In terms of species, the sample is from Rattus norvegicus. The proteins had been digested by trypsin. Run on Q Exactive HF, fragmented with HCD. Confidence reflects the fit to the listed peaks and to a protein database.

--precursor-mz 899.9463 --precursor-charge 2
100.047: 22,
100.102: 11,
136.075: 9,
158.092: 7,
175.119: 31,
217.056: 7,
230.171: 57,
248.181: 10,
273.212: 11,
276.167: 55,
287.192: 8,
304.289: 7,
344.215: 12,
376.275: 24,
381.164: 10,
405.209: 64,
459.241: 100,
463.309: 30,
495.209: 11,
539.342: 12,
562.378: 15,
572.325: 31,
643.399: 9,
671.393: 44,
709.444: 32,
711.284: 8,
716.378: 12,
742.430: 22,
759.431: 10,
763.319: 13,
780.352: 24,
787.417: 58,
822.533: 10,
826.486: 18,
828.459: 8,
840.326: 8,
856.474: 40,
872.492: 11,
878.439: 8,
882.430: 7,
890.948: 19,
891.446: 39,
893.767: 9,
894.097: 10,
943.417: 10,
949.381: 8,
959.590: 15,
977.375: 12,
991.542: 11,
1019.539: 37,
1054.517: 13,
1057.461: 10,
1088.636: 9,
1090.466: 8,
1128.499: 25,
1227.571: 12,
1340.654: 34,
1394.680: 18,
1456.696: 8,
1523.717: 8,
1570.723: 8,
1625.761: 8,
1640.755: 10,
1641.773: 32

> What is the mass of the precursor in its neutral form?
1797.878 Da = 2 × (m/z − 1.00728).

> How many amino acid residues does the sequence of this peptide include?
Residue count: 14.

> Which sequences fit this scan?
(+229.16)-GGDLVANYPYDETR
Assignment confidence: 99%
Other possibilities: nothing close

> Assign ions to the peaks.
imm Y at 136.075, y1-NH3 at 158.092, y1 at 175.119, tag ion at 230.171, y2 at 276.167, b1 at 287.192, b2 at 344.215, y3 at 405.209, b3 at 459.241, b4 at 572.325, a5 at 643.399, b5 at 671.393, b6 at 742.430, y6-NH3 at 763.319, y6 at 780.352, b7 at 856.474, prec-H2O++ at 890.948, prec-H2O++ isotope at 891.446, y7 at 943.417, a8 at 991.542, b8 at 1019.539, y8 at 1057.461, y9 at 1128.499, y10 at 1227.571, y11 at 1340.654, b11 at 1394.680, b12 at 1523.717

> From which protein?
Carboxypeptidase E (Cpe, P15087), residues 249 to 262.